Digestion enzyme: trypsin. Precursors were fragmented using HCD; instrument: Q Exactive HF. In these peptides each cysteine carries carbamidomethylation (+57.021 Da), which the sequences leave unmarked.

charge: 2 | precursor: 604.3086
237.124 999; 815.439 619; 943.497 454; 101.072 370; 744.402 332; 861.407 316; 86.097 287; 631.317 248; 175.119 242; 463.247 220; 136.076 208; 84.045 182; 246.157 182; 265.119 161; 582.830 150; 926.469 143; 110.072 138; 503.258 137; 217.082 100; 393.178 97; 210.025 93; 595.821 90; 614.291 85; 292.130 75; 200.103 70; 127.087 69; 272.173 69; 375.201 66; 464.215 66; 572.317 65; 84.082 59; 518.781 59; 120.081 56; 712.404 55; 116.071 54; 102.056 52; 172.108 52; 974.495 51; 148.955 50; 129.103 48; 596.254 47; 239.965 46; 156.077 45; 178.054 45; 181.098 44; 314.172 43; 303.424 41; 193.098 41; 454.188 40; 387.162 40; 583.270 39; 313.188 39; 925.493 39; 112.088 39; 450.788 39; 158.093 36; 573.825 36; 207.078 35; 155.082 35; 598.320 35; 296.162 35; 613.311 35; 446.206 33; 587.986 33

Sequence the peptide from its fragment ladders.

The 2+ precursor ion, m/z 604.3086, has neutral mass 1206.603 Da.

y series | from C-terminus | start H2O + H+ (19.018):
y1 175.119: +156.101 = R
y2 246.157: +71.038 = A
y3 375.201: +129.044 = E
y4 503.258: +128.057 = Q
y5 631.317: +128.059 = Q
y6 744.402: +113.085 = L/I
y7 815.439: +71.037 = A
y8 943.497: +128.058 = Q
Going from the last y ion to the whole peptide (MH+): 264.11 = perhaps T + Y (order unknown)

b ladder (N-terminus first), start = proton (1.007):
b2 265.119: +264.112 = perhaps T + Y (order unknown)
b3 393.178: +128.059 = Q
b4 464.215: +71.037 = A

What the steps support is [gap 264.112]QALQQEAR; they leave the rest open. L = Leu or Ile.

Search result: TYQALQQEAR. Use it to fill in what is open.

264.112 = TY (calculated 264.111)
Calculated mass 1206.599 Da; observed 1206.603 Da.

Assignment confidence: confident
Identified fragments:
imm. E-H2O: 84.05
imm. L/I: 86.10
imm. Q: 101.07
imm. E: 102.06
imm. R-NH3: 112.09
imm. Y: 136.08
y1-NH3: 158.09
int QA-CO: 172.11
y1: 175.12
int QA: 200.10
a2: 237.12
y2: 246.16
b2: 265.12
int YQ: 292.13
int QAL: 313.19
y3: 375.20
b3: 393.18
b4-H2O: 446.21
y8-H2O^2: 463.25
b4: 464.22
y4: 503.26
y5-H2O: 613.31
y5-NH3: 614.29
y5: 631.32
y6: 744.40
y7: 815.44
y8-H2O: 925.49
y8-NH3: 926.47
y8: 943.50